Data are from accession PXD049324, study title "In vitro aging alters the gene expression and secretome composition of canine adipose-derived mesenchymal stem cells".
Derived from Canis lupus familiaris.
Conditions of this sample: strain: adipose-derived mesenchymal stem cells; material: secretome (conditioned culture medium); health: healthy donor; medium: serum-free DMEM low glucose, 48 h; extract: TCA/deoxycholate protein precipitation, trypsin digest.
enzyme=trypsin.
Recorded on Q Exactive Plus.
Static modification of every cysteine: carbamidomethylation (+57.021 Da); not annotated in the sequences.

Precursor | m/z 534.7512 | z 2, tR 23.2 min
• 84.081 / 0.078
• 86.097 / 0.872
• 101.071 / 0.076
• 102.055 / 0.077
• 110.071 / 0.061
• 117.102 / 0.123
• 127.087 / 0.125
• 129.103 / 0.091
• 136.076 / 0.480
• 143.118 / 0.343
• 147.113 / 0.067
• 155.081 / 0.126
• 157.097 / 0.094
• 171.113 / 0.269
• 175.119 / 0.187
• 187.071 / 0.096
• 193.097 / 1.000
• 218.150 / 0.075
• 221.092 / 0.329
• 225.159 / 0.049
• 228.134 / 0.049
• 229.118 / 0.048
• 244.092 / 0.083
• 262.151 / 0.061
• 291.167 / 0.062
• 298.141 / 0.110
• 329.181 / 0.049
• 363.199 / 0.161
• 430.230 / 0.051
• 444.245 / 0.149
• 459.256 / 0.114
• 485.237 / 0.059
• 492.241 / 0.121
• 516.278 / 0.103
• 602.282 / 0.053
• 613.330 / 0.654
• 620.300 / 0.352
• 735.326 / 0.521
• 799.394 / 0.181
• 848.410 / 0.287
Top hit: GYLDQETSR, confident
Calculated monoisotopic mass: 1067.4884 Da
Bonds covered: 7 of 8
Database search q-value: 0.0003
Measured neutral mass: 1067.488 Da
Fragment matches: imm(L/I) (86.097), imm(Q) (101.071), imm(E) (102.055), imm(Y) (136.076), y1 (175.119), a2 (193.097), b2 (221.092), internal LD (229.118), internal DQ (244.092), y2 (262.151), y3 (363.199), y4 (492.241), y5 (620.300), y6 (735.326), y7 (848.410)
Likely interfering peptide: GIVGEPGPAGSK (2+, m/z 534.79): y1 (147.113), b2 (171.113), y3 (291.167), y5 (459.256), y6 (516.278), y7 (613.330), y9 (799.394)